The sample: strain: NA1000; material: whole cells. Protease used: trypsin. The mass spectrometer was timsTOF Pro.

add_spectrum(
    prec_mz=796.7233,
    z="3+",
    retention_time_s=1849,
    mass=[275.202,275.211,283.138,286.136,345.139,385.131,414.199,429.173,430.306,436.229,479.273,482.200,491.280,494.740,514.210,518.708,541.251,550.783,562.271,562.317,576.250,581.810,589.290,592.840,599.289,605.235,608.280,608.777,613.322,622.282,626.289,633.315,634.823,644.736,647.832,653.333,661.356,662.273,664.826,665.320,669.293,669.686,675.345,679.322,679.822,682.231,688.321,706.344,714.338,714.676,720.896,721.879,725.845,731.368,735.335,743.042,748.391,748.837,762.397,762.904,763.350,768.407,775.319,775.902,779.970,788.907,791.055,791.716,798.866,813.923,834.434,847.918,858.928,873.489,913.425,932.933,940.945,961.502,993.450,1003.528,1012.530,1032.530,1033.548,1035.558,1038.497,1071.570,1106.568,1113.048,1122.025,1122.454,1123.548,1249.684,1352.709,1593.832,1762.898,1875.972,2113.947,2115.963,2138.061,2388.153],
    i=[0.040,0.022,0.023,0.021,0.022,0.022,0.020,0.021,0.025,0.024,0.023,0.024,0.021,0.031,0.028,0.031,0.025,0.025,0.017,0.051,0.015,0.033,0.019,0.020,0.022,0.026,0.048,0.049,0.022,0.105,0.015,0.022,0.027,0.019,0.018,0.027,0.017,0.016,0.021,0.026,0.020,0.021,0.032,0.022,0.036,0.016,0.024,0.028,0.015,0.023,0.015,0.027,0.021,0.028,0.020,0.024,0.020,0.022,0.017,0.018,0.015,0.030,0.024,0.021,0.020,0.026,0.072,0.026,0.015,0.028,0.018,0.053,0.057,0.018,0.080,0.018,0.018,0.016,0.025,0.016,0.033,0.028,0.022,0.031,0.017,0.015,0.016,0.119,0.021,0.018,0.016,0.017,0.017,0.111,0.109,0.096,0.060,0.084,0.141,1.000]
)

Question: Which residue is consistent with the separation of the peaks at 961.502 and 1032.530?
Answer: Gap: 71.028 | Match: alanine (A) | Residue mass: 71.037

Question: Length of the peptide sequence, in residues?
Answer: The peptide has 22 residues.

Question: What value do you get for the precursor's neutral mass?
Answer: Multiplying (m/z − 1.00728) by 3 gives a neutral mass of 2387.148 Da.

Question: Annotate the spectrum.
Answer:
* 275.211 = y2
* 491.280 = y4
* 562.317 = y5
* 961.502 = y9
* 1032.530 = y10
* 1762.898 = y17
* 1875.972 = y18
* 2138.061 = y20
* 1113.048 = y21 2+
* 626.289 = b5
* 763.350 = b6
* 622.282 = b11 2+
* 714.338 = b13 2+
* 2113.947 = b20
* 775.902 = y15-H2O 2+
* 608.280 = b5-H2O
* 940.945 = b18-NH3 2+
* 791.055 = precursor-NH3 3+
* 2388.153 = precursor
* 436.229 = internal LHGQ

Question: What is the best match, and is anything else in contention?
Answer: YSN[Deamidated]FLHGQSAHIAQGVDATDKK
ID confidence: 0.90
Could also be: none

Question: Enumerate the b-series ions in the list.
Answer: b5, b6, b11, b13 and b20.